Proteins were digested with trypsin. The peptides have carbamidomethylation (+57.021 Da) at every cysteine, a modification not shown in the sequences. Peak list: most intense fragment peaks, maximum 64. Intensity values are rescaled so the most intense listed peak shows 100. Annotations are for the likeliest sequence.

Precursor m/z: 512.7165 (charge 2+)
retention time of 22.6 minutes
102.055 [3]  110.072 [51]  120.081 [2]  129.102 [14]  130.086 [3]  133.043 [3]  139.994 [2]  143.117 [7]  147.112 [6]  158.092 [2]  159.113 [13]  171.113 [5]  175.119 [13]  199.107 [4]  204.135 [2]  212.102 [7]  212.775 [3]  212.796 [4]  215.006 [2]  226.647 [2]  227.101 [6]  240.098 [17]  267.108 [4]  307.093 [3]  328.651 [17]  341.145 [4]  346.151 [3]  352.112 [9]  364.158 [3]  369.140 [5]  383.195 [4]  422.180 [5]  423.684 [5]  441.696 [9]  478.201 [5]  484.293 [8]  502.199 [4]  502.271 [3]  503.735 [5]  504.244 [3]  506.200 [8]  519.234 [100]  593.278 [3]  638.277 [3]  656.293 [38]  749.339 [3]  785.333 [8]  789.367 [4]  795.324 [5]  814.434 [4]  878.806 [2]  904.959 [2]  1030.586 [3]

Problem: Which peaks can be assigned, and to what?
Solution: 102.06: immonium E | 110.07: immonium H | 133.04: immonium C(cam) | 158.09: y1-NH3 | 175.12: y1 | 199.11: int. PE-CO | 212.10: a2 | 227.10: int. PE | 240.10: b2 | 267.11: int. EH | 328.65: y5++ | 341.15: a3 | 346.15: int. PEH-H2O | 352.11: b3-NH3 | 364.16: int. PEH | 369.14: b3 | 422.18: y3 | 441.70: y7++ | 478.20: a4 | 506.20: b4 | 519.23: y4 | 638.28: y5-H2O | 656.29: y5 | 785.33: y6

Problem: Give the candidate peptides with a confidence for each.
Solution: {"[Formyl]-NPEHPSCR": "90%"}

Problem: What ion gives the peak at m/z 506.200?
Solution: Assignment for m/z 506.200: b4, i.e. the first 4 residues (NPEH), charge 1+.

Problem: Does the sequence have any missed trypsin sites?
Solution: None were missed.

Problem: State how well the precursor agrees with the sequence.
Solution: Calculated m/z 512.7169 implies an error of -0.8 ppm.